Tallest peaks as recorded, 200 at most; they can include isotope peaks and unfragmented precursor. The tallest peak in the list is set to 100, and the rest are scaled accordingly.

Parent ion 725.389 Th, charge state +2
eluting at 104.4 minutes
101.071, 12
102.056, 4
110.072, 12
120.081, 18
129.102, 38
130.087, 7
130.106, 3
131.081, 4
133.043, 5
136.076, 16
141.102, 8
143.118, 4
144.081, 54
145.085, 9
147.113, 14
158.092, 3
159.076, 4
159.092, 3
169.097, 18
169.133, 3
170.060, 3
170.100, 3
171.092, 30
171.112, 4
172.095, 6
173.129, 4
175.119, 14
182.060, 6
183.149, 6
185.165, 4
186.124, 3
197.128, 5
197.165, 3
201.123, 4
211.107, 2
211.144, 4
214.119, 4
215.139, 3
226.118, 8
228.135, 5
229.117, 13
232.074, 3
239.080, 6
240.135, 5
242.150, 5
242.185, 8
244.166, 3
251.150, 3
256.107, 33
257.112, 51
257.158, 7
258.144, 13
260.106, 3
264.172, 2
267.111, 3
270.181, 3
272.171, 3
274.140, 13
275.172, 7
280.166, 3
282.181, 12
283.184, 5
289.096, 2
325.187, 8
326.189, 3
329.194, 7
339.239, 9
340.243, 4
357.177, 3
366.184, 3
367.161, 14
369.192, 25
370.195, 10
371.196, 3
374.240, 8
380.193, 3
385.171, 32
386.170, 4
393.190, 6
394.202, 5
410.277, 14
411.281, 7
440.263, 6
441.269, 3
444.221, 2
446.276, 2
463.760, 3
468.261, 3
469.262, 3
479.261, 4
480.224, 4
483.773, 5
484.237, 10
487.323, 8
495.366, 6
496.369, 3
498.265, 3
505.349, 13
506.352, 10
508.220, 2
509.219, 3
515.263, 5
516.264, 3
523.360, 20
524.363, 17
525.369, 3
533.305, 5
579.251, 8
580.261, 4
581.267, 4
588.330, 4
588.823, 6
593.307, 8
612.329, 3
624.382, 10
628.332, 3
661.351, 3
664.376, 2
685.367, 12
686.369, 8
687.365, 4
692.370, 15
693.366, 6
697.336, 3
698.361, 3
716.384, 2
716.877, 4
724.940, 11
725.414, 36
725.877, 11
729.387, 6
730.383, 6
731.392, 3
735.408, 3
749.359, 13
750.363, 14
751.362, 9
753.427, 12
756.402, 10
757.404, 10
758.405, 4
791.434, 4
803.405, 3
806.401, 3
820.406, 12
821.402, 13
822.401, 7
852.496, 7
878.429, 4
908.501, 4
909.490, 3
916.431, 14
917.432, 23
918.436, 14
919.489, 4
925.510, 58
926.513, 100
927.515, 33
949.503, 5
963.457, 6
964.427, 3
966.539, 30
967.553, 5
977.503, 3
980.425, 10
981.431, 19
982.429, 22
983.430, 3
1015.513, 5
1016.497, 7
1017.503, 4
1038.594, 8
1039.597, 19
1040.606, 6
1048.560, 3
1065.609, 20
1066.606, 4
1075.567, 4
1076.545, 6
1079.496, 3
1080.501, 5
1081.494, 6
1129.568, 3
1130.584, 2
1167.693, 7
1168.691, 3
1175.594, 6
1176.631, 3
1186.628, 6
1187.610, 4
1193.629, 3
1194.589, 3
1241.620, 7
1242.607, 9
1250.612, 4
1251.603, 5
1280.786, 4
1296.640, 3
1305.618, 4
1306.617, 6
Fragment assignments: 147.113 is y1, 275.172 is y2, 374.240 is y3, 487.323 is y4, 624.382 is y5, 753.427 is y6, 852.496 is y7, 966.539 is y8, 483.773 is y8(2+), 1065.609 is y9, 533.305 is y9(2+), 257.112 is b2, 385.171 is b3, 484.237 is b4, 963.457 is b8, 1076.545 is b9, 1175.594 is b10, 129.102 is y1-H2O, 130.087 is y1-NH3, 258.144 is y2-NH3, 735.408 is y6-H2O, 949.503 is y8-NH3, 1176.631 is y10-NH3, 588.330 is y10-H2O(2+), 588.823 is y10-NH3(2+), 367.161 is b3-H2O, 229.117 is a2, 357.177 is a3, 716.384 is p-H2O(2+), 716.877 is p-NH3(2+), 380.193 is int EHL, 479.261 is int VEHL, 480.224 is int NVEH, 101.071 is Q immonium, 102.056 is E immonium, 110.072 is H immonium, 130.106 is y1-H2O M+1, 1066.606 is y9 M+1
Match: (fo)-DLQVNVEHLVQK
Est. probability: 60%
Neutral mass: 1448.763 Da

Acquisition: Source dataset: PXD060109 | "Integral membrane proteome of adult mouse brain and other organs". Origin (species): Mus musculus. Sample conditions: genotype: wild type; material: skeletal muscle; extract: integral membrane fraction (carbonate-extracted); time: adult. Peptides were produced with trypsin as the protease.